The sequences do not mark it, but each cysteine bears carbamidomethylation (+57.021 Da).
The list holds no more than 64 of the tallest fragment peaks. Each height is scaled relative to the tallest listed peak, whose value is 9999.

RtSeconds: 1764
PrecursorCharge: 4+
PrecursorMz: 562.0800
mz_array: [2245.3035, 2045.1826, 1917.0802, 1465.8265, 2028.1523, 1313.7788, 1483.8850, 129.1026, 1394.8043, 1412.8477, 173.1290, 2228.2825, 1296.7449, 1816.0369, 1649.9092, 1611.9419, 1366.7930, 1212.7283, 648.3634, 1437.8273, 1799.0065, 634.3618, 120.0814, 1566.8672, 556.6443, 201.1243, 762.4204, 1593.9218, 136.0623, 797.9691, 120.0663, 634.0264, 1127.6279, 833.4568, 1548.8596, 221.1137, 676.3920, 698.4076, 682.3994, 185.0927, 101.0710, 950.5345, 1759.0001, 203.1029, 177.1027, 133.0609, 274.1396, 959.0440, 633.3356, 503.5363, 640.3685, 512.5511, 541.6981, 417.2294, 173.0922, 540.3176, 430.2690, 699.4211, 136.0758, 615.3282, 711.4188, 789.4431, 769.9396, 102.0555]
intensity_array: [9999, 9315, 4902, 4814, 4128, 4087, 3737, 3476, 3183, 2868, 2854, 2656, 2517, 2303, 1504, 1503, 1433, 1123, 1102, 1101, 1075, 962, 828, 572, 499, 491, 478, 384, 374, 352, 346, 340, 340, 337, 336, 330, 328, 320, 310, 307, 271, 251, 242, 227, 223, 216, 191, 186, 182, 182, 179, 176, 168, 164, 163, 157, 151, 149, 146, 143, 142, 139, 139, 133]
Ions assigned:
ion	m/z
y1 +N	133.0609
y11	1212.7283
y12 +T	1313.7788
y13 +V	1412.8477
y14 +A	1483.8850
y15 +Q	1611.9419
y16 +F	1759.0001
y17 +G	1816.0369
y18 +T	1917.0802
y18²⁺	959.0440
y19 +K	2045.1826
y19³⁺	682.3994
y20⁴⁺ +I	540.3176
b2 +SI	201.1243
b4 +KT	430.2690
b6 +GF	634.3618
b7 +Q	762.4204
b8 +A	833.4568
b8²⁺	417.2294
y12-NH3	1296.7449
y13-NH3²⁺	698.4076
y15-H2O	1593.9218
y15-NH3²⁺	797.9691
y17-NH3	1799.0065
y18-NH3²⁺	950.5345
y19-NH3	2028.1523
a2	173.1290
precursor	2245.3035
Q immonium	101.0710
F immonium	120.0814
Best match: SIKTGFQAVTGKRAQLRAKAN
ID confidence: 99%
Theoretical neutral mass: 2244.2815 Da
Precursor mass error: +4.2 ppm
Share of listed intensity explained: 69%
Bonds covered: 11 of 20
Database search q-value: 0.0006
Source protein: Eukaryotic translation initiation factor 2 subunit 2 (Eif2s2, Q99L45)
Species: Mus musculus
Residues the ladder does not order: G11-A20

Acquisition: The sample under study is from Mus musculus. Sample details: extract: 80% acetonitrile supernatant, HLB solid phase extraction, reduced and alkylated peptides. There was no protease digestion in this experiment. The peptides were measured on Q Exactive.